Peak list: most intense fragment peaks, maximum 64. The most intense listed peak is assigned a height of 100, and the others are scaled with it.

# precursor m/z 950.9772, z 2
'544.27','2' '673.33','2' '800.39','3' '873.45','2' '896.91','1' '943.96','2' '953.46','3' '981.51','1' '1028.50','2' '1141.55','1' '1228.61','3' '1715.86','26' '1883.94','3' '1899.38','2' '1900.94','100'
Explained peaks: 544.27 (y6+), 800.39 (y8+ +QQ), 1028.50 (y10+ +EV), 1228.61 (y11+ +K(+72.02)), 1715.86 (y16+), 673.33 (b7+), 873.45 (b8+ +K(+72.02)), 1900.94 (p+)
Candidates, best first:
- GQPGSFVK(+72.02)EVQQGGPADK, probability 0.40
- anything else, probability 0.60
Measured neutral mass: 1899.940 Da

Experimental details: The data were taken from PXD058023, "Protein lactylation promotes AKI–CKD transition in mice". This one is from Mus musculus. Conditions of this sample: material: kidney. enzyme=trypsin. Mass spectrometer: timsTOF Pro. Fragment m/z values are singly charged equivalents where a charge could be assigned, and as recorded otherwise.